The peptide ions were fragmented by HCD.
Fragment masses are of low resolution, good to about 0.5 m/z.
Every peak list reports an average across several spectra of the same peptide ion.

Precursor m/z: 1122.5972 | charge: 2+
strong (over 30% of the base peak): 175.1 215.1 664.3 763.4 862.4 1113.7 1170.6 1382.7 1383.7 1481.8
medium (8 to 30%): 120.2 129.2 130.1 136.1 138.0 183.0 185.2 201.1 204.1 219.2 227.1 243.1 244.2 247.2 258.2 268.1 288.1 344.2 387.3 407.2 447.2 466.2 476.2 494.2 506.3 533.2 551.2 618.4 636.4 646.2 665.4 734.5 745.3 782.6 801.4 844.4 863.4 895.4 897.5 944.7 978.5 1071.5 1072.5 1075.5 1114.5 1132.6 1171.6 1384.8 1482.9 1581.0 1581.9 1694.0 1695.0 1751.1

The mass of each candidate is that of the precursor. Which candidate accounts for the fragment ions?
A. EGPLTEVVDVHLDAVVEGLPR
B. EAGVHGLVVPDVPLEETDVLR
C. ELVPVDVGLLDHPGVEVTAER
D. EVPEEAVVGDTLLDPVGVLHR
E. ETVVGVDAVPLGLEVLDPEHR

Candidate B: EAGVHGLVVPDVPLEETDVLR. Matched ions (b and y): 1 for A, 19 for B, 4 for C, 2 for D and 1 for E.

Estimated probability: 99%
Explained peaks:
| m/z | ion |
|---|---|
| 175.1 | y1 |
| 183.0 | b2-H2O |
| 201.1 | b2 |
| 258.2 | b3 |
| 288.1 | y2 |
| 387.3 | y3 |
| 466.2 | a5 |
| 476.2 | b5-H2O |
| 494.2 | b5 |
| 533.2 | b6-H2O |
| 551.2 | b6 |
| 636.4 | a7 |
| 646.2 | b7-H2O |
| 664.3 | b7 |
| 665.4 | b7 isotope |
| 745.3 | b8-H2O |
| 763.4 | b8 |
| 844.4 | y7-NH3 or b9-H2O |
| 862.4 | b9 |
| 863.4 | b9 isotope |
| 944.7 | y17^2 |
| 1071.5 | y9 |
| 1072.5 | y9 isotope |
| 1113.7 | parent-H2O^2 |
| 1170.6 | y10 |
| 1171.6 | y10 isotope |
| 1382.7 | y12 |
| 1481.8 | y13 |
| 1482.9 | y13 isotope |
| 1694.0 | y15 |
| 1695.0 | y15 isotope |
| 1751.1 | y16 |